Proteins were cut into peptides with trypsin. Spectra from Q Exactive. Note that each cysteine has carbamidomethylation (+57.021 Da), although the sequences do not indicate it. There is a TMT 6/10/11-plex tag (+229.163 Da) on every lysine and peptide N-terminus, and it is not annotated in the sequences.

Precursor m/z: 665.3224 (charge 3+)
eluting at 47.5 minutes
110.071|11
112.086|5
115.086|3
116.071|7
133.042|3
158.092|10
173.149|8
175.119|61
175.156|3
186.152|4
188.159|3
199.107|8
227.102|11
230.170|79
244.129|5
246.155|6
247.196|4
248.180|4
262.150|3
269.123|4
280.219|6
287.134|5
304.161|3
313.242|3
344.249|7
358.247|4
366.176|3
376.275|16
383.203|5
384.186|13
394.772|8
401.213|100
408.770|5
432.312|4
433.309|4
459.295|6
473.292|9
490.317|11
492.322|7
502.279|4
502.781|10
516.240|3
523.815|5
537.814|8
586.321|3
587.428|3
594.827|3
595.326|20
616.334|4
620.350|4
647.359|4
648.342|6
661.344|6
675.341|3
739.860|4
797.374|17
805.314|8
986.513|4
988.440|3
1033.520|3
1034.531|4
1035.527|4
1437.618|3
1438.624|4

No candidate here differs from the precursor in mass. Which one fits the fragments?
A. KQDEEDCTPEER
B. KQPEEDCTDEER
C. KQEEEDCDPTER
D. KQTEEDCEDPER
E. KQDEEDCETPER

The answer is D.

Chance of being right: 99%
Assignments:
* 175.119 = y1
* 304.161 = y2
* 401.213 = y3
* 516.240 = y4
* 805.314 = y6
* 587.428 = b1
* 358.247 = b2++
* 408.770 = b3++
* 473.292 = b4++
* 537.814 = b5++
* 595.326 = b6++
* 675.341 = b7++
* 739.860 = b8++
* 797.374 = b9++
* 158.092 = y1-NH3
* 287.134 = y2-NH3
* 383.203 = y3-H2O
* 384.186 = y3-NH3
* 586.321 = b6-H2O++
* 199.107 = internal-PE-CO
* 227.102 = internal-PE
* 112.086 = immonium R-NH3
* 133.042 = immonium C(cam)
* 230.170 = tag ion